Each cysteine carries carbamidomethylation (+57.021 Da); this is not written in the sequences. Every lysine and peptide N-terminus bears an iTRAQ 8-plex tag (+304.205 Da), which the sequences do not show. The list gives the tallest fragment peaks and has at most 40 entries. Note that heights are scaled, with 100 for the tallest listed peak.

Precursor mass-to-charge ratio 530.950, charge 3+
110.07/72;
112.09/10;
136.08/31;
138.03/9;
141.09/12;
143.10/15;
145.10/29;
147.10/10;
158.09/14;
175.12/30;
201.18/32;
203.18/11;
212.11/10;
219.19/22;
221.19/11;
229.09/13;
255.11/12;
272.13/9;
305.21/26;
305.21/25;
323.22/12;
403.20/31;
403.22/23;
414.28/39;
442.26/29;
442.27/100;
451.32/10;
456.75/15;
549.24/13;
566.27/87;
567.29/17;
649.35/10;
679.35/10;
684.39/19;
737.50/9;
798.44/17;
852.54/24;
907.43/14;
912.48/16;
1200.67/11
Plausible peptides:
* HIENNIYGGNR, firm, 99%
Modified residues: only the fixed ones
Molecular formula: C61[13C]7H107N22[15N]O21
Bond coverage: 7 of 10
Observed mass: 1589.828 Da
Assignments: b1 at 442.27; y5 at 566.27; immonium H at 110.07; a1 at 414.28; y4 at 403.20; immonium Y at 136.08; y1 at 175.12; b3 at 684.39; b4 at 798.44; b5 at 912.48; b5++ at 456.75; y8 at 907.43; y1-NH3 at 158.09; int NN at 229.09; y5-NH3 at 549.24; immonium R-NH3 at 112.09; y6 at 679.35; y2-NH3 at 272.13

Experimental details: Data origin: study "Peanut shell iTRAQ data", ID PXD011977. Sample species: Arachis hypogaea. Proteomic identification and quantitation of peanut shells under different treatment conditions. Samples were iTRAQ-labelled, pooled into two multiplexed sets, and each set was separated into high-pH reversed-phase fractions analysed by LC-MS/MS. Conditions of this sample: run type: fraction series; material: shell; extract: high-pH reversed-phase peptide fraction; itraq channels: mixed treatment conditions. The protease used was trypsin. Which instrument? TripleTOF 5600.